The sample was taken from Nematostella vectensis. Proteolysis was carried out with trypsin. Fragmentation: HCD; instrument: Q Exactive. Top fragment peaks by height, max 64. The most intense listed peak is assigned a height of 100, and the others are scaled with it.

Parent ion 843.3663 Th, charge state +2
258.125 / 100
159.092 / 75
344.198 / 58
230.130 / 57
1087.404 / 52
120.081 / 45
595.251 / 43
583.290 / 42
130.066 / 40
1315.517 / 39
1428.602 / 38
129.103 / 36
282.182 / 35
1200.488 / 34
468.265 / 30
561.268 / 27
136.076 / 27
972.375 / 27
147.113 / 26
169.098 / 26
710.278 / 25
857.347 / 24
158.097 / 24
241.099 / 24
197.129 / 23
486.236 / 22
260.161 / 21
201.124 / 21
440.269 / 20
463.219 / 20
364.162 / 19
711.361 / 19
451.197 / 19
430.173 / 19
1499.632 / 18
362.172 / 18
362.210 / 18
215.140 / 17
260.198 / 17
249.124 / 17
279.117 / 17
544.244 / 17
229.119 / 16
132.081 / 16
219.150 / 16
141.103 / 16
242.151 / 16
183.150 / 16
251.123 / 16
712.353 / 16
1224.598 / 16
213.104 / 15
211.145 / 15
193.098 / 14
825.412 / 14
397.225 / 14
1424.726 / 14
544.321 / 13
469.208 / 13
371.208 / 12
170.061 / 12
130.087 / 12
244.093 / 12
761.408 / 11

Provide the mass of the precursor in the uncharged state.
Take the m/z, subtract 1.00728, multiply what remains by 2, and you get 1684.718 Da.

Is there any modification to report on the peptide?
Affirmative: carbamidomethylation on C13.

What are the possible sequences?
{"WALDLDDFDGSSC[Carbamidomethyl]GK": "99%"}

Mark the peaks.
120.081 is Imm-F, 129.103 is y1-H2O, 130.087 is y1-NH3, 147.113 is y1, 159.092 is Imm-W, 201.124 is internal LD-CO, 229.119 is internal LD, 230.130 is a2, 258.125 is b2, 364.162 is y3, 371.208 is b3, 451.197 is y4, 486.236 is b4, 595.251 is y6, 710.278 is y7, 857.347 is y8, 972.375 is y9, 1087.404 is y10, 1200.488 is y11, 1315.517 is y12, 1428.602 is y13, 1499.632 is y14

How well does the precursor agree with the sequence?
Referenced to the computed m/z of 843.3592, the error is +8.4 ppm.

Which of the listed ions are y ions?
y1, y3, y4, y6, y7, y8, y9, y10, y11, y12, y13 and y14.

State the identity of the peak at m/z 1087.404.
Identity of m/z 1087.404: y10 - the last 10 residues (DDFDGSSCGK), charge 1+.

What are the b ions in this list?
b2, b3 and b4.